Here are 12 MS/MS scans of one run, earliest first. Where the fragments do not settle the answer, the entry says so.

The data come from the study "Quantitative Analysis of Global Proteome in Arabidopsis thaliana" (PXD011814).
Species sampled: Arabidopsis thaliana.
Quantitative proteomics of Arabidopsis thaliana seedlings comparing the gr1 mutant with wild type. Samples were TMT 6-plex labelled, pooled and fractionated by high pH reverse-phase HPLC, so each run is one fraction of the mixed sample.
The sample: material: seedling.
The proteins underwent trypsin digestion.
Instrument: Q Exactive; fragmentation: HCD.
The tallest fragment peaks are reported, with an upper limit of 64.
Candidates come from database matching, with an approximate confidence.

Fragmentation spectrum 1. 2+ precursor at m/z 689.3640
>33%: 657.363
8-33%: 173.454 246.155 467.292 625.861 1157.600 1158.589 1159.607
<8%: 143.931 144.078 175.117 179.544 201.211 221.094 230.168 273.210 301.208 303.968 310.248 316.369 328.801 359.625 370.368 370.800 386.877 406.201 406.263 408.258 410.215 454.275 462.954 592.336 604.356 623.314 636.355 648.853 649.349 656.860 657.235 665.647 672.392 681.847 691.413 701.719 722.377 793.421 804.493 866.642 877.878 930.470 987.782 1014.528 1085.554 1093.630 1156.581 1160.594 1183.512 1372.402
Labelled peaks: no assignments
Suggested sequence: none found
Neutral mass: 1376.713 Da

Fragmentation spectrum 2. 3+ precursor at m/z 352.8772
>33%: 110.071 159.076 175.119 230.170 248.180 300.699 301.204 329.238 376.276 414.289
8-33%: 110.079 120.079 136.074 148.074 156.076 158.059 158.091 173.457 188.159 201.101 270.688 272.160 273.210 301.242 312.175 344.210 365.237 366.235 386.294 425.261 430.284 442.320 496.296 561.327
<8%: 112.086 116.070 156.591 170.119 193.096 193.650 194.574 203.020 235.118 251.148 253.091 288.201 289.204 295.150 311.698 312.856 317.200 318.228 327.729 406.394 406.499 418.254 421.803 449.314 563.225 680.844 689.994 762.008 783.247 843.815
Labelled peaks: y1 +R at 175.119; y2 +H at 312.175; y2(2+) at 156.591; y3 +L at 425.261; y4 +A at 496.296; b1 +[+229.1629]-A at 301.204; b2 +I at 414.289; b3 +M[+15.9949] at 561.327; y1-17 at 158.091; y2-17 at 295.150; a1 at 273.210; a2 at 386.294; H immonium at 110.071; R-17 immonium at 112.086; cleaved tag at 230.170
Suggested sequence: [+229.1629]-AIM[+15.9949]ALHR - 85%
Theoretical neutral mass: 1055.6113 Da | Neutral mass: 1055.610 Da | Stretches of unproven order: none

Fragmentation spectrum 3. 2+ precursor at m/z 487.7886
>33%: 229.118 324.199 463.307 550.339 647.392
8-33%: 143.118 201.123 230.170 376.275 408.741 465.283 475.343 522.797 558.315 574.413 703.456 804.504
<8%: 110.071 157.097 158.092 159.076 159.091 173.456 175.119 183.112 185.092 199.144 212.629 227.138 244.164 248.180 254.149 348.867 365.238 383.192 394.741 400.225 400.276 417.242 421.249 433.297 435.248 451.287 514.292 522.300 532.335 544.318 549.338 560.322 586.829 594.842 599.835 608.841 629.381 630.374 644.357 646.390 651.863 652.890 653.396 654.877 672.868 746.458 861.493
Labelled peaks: no assignments
Suggested sequence: unidentified
Neutral mass: 973.563 Da

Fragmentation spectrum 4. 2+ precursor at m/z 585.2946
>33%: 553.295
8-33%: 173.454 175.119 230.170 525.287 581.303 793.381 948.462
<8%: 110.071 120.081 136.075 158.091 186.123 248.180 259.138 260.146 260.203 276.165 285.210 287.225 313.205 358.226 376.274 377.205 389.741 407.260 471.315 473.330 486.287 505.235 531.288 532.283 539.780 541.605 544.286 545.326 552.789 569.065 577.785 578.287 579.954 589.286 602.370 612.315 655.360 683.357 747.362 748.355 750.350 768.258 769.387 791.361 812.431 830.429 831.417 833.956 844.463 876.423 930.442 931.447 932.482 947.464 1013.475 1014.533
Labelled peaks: y1 +R at 175.119; y2 +T at 276.165; y5 +SAF at 581.303; y7 +PD at 793.381; b1 +[+229.1629]-M[+15.9949] at 377.205; b3 +PD at 589.286; b5 +SA at 747.362; y1-17 at 158.091; y2-17 at 259.138; b3-64 at 525.287; b4-64 at 612.315; b5-64 at 683.357; b6-64 at 830.429; b6-18 at 876.423; prec-64(2+) at 553.295; F immonium at 120.081; cleaved tag at 230.170
Suggested sequence: [+229.1629]-M[+15.9949]PDSAFTR - 65%
Neutral mass: 1168.575 Da

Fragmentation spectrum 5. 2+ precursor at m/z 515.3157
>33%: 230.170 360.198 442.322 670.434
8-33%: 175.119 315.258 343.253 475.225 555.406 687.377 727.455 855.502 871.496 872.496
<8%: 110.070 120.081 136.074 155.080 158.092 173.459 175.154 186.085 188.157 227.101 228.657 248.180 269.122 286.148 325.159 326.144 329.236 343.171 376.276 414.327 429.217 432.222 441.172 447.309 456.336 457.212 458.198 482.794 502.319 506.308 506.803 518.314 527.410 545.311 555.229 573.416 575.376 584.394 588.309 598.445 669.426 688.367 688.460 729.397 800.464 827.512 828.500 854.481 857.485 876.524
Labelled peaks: y1 +R at 175.119; y3 +GQ at 360.198; y4 +D at 475.225; y5 +L at 588.309; b1 +[+229.1629]-V at 329.236; b2 +L at 442.322; b3 +L at 555.406; b4 +D at 670.434; b5 +G at 727.455; y1-17 at 158.092; y2-17 at 286.148; y3-17 at 343.171; y4-18 at 457.212; y4-17 at 458.198; a2 at 414.327; a3 at 527.410; prec-18(2+) at 506.308; prec-17(2+) at 506.803; int GQ at 186.085; cleaved tag at 230.170
Suggested sequence: [+229.1629]-VLLDGQR - 60%
Neutral mass: 1028.617 Da

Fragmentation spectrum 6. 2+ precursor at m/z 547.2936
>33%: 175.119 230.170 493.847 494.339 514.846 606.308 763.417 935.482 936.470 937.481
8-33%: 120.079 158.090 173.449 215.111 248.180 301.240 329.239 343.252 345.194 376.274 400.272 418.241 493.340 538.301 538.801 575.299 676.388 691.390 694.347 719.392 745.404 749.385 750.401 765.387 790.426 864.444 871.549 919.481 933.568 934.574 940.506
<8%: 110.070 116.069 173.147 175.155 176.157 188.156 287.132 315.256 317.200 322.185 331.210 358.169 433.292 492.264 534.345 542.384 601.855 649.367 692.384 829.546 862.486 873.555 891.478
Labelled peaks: y1 +R at 175.119; y6 at 749.385; b1 +[+229.1629]-D at 345.194; b2 +F at 492.264; b3 +N at 606.308; b4 +I at 719.392; b5 +A at 790.426; b6 +E at 919.481; y1-17 at 158.090; y2-17 at 287.132; y3-17 at 358.169; a1 at 317.200; a6 at 891.478; F immonium at 120.079; cleaved tag at 230.170
Suggested sequence: [+229.1629]-DFNIAER - 85%
Theoretical neutral mass: 1092.5767 Da | Neutral mass: 1092.573 Da | Stretches of unproven order: none

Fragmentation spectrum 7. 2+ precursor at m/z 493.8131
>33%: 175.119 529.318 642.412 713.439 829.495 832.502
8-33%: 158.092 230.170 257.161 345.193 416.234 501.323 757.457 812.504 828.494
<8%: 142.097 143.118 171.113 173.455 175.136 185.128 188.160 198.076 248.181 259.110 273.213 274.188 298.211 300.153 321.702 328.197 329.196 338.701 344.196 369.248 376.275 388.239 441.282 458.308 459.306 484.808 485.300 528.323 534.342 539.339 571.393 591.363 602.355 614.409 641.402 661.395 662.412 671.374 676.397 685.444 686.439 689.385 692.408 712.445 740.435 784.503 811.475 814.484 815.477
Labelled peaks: y1 +R at 175.119; y2 +V at 274.188; y4 +LA at 458.308; y5 +I at 571.393; b1 +[+229.1629]-D at 345.193; b2 +A at 416.234; b3 +I at 529.318; b5 +LA at 713.439; b6 +V at 812.504; y1-17 at 158.092; y2-17 at 257.161; y3-17 at 328.197; y4-17 at 441.282; a2 at 388.239; a3 at 501.323; a5 at 685.444; prec-18(2+) at 484.808; prec-17(2+) at 485.300; int AV-28 at 143.118; int AV at 171.113; int AI at 185.128; int AIL at 298.211; int AILA at 369.248; cleaved tag at 230.170
Suggested sequence: [+229.1629]-DAILAVR - 75%
Neutral mass: 985.612 Da

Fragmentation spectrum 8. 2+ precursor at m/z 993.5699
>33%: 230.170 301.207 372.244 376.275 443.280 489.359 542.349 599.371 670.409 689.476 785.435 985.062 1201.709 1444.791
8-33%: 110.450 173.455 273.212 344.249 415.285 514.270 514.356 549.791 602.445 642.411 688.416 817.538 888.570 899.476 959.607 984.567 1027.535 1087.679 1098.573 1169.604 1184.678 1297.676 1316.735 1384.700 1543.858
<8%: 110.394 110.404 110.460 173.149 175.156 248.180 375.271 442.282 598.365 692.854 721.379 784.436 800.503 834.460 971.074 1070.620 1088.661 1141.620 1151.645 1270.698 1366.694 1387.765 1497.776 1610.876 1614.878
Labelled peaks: no assignments
Suggested sequence: unassigned
Neutral mass: 1985.125 Da

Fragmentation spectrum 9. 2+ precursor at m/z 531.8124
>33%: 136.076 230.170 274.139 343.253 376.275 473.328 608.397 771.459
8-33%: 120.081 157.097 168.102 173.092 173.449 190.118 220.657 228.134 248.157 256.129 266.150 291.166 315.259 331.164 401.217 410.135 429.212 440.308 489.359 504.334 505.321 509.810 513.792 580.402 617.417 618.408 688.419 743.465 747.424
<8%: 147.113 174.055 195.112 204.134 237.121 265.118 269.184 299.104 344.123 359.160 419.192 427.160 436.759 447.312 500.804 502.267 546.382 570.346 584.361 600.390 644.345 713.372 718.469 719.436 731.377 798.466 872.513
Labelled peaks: no assignments
Suggested sequence: no peptide assigned
Neutral mass: 1061.610 Da

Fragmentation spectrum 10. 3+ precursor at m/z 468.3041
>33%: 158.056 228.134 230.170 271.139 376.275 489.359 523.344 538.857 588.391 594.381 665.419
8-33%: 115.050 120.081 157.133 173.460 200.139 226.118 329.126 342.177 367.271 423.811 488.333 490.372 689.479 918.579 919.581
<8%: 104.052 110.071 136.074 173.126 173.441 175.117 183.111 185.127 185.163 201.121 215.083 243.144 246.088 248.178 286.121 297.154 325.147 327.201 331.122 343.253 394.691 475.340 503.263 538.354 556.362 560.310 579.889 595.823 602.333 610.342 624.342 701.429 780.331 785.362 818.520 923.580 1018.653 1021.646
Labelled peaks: no assignments
Suggested sequence: no reliable match
Neutral mass: 1401.890 Da

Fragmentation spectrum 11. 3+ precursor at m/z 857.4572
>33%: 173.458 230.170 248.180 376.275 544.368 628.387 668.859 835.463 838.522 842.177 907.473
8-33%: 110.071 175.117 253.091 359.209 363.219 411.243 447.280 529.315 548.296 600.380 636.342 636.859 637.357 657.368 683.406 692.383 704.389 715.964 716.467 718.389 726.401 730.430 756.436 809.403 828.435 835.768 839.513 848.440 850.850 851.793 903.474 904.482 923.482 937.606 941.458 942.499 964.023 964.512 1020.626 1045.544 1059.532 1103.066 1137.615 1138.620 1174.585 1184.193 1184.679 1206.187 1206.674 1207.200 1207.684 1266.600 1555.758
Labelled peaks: no assignments
Suggested sequence: not identified
Neutral mass: 2569.350 Da

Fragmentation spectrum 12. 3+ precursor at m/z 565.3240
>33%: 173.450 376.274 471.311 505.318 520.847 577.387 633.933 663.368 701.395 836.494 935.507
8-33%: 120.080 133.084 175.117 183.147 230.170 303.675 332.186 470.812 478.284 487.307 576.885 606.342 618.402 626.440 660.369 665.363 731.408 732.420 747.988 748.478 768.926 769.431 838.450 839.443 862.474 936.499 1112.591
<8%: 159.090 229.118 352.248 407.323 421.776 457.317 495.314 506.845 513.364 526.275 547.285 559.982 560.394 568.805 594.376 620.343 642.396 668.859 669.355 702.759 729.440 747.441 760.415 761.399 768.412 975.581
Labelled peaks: no assignments
Suggested sequence: unknown
Neutral mass: 1692.950 Da